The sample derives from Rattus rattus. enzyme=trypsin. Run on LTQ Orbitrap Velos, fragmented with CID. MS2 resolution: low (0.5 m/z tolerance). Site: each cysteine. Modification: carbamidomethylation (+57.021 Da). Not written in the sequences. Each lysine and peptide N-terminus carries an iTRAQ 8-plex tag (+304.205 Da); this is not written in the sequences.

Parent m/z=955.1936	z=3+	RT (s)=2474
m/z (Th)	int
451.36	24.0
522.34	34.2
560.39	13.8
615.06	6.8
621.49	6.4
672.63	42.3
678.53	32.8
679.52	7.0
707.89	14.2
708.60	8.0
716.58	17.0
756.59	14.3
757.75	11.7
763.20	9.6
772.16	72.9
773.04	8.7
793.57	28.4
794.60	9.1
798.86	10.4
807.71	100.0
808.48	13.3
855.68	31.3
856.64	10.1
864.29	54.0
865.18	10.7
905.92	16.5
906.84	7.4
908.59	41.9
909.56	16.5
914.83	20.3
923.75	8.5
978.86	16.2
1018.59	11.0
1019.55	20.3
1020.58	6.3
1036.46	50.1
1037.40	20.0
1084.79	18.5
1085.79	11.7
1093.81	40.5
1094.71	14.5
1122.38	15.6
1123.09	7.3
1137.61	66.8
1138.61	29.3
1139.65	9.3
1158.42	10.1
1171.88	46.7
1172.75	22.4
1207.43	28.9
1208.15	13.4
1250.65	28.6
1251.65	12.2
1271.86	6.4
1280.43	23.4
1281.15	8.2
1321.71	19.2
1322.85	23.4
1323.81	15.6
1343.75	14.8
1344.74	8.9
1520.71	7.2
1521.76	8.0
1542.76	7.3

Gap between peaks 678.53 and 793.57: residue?
Difference 115.04, in line with aspartate (D) (residue mass 115.03).

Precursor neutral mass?
Using (m/z − 1.00728) × 3, the mass is 2862.559 Da.

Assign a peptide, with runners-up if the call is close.
1) RVPVVTQGSDAQALTQDDGVAK (confidence 99%)

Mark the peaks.
y1 at 451.36; y2 at 522.34; b2 at 560.39; b9(2+) at 615.06; y3 at 621.49; b10(2+) at 672.63; y4 at 678.53; y4 M+1 at 679.52; b11(2+) at 707.89; y11-18(2+) at 716.58; b4 at 756.59; b12-18(2+) at 763.20; b12(2+) at 772.16; y5 at 793.57; y5 M+1 at 794.60; b13(2+) at 807.71; b5 at 855.68; b5 M+1 at 856.64; b14(2+) at 864.29; y6 at 908.59; y6 M+1 at 909.56; b15(2+) at 914.83; b16(2+) at 978.86; y7-18 at 1018.59; y7-17 at 1019.55; y7-17 M+1 at 1020.58; y7 or b17(2+) at 1036.46; b7 or b18-18(2+) at 1084.79; b18(2+) at 1093.81; b19(2+) at 1122.38; y8 at 1137.61; y8 M+1 at 1138.61; b20(2+) at 1171.88; b21(2+) at 1207.43; y9 at 1250.65; y9 M+1 at 1251.65; y10 at 1321.71; b10 at 1343.75; b10 M+1 at 1344.74; y12 at 1520.71; y12 M+1 at 1521.76; b12 at 1542.76

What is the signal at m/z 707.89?
Assignment for m/z 707.89: b11(2+), i.e. the first 11 residues (RVPVVTQGSDA), charge 2+.

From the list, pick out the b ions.
b2, b4, b5, b9, b10, b11, b12, b13, b14, b15, b16, b18, b19, b20 and b21.